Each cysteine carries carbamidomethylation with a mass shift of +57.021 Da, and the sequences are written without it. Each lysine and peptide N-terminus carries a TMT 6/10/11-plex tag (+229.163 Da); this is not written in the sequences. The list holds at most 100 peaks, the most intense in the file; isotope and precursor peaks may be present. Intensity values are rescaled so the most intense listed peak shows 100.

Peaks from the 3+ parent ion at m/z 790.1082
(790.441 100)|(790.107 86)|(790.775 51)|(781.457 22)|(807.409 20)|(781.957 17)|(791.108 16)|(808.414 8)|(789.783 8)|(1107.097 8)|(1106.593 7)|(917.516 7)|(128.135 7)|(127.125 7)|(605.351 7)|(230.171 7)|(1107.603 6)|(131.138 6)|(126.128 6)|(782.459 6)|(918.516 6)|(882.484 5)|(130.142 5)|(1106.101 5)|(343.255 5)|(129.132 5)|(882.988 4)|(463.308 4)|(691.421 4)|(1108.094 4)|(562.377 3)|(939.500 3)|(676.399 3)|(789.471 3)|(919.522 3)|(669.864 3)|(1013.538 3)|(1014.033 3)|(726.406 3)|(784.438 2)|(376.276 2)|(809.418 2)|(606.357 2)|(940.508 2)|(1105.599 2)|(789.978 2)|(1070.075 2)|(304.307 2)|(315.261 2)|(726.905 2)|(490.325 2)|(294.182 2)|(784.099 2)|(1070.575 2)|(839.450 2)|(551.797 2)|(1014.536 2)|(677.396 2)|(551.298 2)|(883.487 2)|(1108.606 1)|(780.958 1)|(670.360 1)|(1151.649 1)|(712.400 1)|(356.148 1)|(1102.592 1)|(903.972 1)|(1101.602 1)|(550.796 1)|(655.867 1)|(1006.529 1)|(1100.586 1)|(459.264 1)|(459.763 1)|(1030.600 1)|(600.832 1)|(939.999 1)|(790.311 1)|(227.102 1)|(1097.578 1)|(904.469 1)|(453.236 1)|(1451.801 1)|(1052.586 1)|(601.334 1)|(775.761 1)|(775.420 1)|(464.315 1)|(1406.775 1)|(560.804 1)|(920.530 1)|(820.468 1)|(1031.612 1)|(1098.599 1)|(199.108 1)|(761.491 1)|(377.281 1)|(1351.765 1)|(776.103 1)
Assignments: no assignments
Proposed sequence: no reliable match
Observed mass: 2367.303 Da

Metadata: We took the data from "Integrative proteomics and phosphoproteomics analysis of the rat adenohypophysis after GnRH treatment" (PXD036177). Species sampled: Rattus norvegicus. Cleaved with trypsin. Which instrument and fragmentation? Q Exactive HF and HCD.